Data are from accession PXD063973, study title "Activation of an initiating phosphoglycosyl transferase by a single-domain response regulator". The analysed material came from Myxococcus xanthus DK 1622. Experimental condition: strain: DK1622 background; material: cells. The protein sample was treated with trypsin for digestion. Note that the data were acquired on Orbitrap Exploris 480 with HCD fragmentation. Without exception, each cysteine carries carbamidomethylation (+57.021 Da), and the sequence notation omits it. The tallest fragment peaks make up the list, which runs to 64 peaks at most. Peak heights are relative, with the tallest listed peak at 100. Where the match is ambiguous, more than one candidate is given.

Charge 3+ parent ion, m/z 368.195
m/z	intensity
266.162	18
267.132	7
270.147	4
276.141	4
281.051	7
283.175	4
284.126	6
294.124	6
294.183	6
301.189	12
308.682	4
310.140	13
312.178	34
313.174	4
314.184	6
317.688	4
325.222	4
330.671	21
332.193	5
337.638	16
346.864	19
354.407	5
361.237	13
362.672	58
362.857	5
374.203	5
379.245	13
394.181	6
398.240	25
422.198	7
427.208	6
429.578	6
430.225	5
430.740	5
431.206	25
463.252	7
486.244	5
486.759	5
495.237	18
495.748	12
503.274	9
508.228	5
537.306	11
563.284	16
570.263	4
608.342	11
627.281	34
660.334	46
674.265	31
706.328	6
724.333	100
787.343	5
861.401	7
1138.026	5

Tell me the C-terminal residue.
Lysine, symbol K.

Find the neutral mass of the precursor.
1101.563 Da. Working: subtract the proton mass 1.00728 from the m/z, then multiply by 3.

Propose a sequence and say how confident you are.
IKHPGEM[Oxidation]FK
ID confidence: confident, 99%

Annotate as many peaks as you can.
int(PGE) 284.126
y2+ 294.183
y6-CH4SO++ 330.671
p-CH4SO+++ 346.864
b3-H2O+ 361.237
y6++ 362.672
b3+ 379.245
y7-H2O++ 422.198
y7++ 431.206
y8-H2O++ 486.244
y5-CH4SO+ 563.284
y4+ 570.263
y5+ 627.281
y6-CH4SO+ 660.334
y6-H2O+ 706.328
y6+ 724.333
y7+ 861.401

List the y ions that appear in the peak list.
y2, y4, y5, y6 and y7.